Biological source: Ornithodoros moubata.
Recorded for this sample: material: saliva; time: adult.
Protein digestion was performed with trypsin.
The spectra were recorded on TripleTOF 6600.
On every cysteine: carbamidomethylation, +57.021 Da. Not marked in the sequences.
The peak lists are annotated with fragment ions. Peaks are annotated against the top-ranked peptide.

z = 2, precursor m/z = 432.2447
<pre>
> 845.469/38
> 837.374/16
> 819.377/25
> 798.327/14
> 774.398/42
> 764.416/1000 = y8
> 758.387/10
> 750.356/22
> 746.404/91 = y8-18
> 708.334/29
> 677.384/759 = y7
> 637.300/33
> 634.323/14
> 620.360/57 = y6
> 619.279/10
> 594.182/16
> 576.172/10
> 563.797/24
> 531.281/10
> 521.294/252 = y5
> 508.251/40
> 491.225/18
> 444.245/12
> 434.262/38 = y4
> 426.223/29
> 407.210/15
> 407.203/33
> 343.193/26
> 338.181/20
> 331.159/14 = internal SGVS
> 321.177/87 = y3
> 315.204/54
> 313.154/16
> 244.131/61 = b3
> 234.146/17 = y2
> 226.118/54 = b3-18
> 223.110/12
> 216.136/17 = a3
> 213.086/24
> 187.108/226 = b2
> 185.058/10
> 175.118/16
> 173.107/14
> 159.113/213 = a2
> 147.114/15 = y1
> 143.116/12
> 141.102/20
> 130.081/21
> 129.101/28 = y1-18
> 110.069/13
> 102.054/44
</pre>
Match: VSGVSISSK, confident, 99%
PTMs: none; Theoretical neutral mass: 862.4760 Da; Share of listed intensity explained: 79%; Cleavages seen: 8 of 8; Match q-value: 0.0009